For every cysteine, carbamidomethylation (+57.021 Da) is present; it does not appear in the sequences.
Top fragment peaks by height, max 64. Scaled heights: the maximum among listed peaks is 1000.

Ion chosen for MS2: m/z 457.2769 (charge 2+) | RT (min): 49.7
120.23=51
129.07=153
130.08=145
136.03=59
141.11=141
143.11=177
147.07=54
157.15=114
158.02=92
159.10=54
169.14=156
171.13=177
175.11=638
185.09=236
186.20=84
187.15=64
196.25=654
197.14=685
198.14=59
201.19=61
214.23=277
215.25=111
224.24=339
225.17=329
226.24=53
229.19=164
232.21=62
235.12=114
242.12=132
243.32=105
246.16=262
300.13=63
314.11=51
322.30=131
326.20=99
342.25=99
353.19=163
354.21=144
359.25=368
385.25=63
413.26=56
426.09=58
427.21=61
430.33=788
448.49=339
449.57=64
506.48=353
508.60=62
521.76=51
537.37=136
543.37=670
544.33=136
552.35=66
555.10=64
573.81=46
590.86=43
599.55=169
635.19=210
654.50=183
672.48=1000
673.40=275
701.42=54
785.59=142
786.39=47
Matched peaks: 175.11 y1 +R, 246.16 y2 +A, 359.25 y3 +L, 430.33 y4 +A, 543.37 y5 +L, 672.48 y6 +E, 785.59 y7 +L, 242.12 b2 +QL, 157.15 y1-H2O, 229.19 y2-NH3, 342.25 y3-NH3, 413.26 y4-NH3, 224.24 b2-H2O, 353.19 b3-H2O, 537.37 b5-H2O, 214.23 a2, 448.49 precursor-H2O++, 544.33 y5 isotope, 673.40 y6 isotope, 786.39 y7 isotope
Proposed peptide: QLELALAR 0.99
Chemical formula: C40H72N12O12; Calculated monoisotopic mass: 912.5393 Da; Precursor error: -0.0 ppm; Matched intensity: 51%; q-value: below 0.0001; Measured neutral mass: 912.539 Da; Order not shown by the fragments: none

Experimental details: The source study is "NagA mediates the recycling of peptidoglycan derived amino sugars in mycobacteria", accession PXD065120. The sample originates from Mycolicibacterium smegmatis. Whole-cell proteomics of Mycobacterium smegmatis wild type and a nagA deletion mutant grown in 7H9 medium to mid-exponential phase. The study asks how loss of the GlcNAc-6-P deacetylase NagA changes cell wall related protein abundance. Conditions of this sample: material: whole cells; medium: Middlebrook 7H9; time: mid-exponential phase (OD600 0.8); genotype: wild type. Digestion of the proteins employed trypsin. The experiment used Orbitrap Fusion as its mass spectrometer. Expect fragment mass errors of up to 0.5 m/z.